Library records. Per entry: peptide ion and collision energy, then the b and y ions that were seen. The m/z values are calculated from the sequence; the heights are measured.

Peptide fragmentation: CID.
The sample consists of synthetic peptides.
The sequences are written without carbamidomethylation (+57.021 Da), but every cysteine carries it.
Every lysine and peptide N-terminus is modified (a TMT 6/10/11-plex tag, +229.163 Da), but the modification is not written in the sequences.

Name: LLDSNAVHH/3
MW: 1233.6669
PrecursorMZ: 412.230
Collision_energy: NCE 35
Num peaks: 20
156.077 20 y1
196.606 5 y3^2
232.124 11 y4^2
289.146 19 y5^2
293.136 16 y2
332.662 67 y6^2
343.254 22 b1
390.175 25 y7^2
392.204 81 y3
446.717 5 y8^2
456.338 28 b2
463.241 56 y4
540.306 52 b8^2
571.365 100 b3
577.284 19 y5
658.397 25 b4
664.316 5 y6
772.440 27 b5
843.477 5 b6
942.546 3 b7

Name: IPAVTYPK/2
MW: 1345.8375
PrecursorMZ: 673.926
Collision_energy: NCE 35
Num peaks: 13
343.254 46 b1
376.276 5 y1
473.328 37 y2
502.803 4 y7^2
511.344 3 b3
610.413 7 b4
636.392 8 y3
711.460 4 b5
737.440 12 y4
836.508 4 y5
874.524 8 b6
907.545 2 y6
1004.598 100 y7

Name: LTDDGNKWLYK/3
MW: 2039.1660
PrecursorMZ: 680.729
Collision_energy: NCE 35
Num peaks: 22
343.254 13 b1
376.276 31 y1
444.302 5 b2
539.339 36 y2
559.329 59 b3
598.384 14 y5^2
601.843 40 b7^2
652.423 35 y3
655.405 7 y6^2
674.356 57 b4
683.916 24 y7^2
694.882 31 b8^2
731.377 2 b5
741.429 100 y8^2
751.424 39 b9^2
798.943 7 y9^2
832.956 21 b10^2
838.502 21 y4
845.420 9 b6
849.467 44 y10^2
1202.678 11 b7
1501.842 1 b9

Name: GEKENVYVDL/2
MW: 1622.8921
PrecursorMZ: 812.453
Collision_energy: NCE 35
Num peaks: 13
416.234 2 b2
509.261 13 y4
558.327 21 b6^2
639.858 46 b7^2
669.361 1 y9^2
689.393 41 b8^2
722.372 2 y6
746.906 100 b9^2
773.492 2 b3
1016.578 2 b5
1115.646 3 b6
1208.672 1 y8
1278.709 1 b7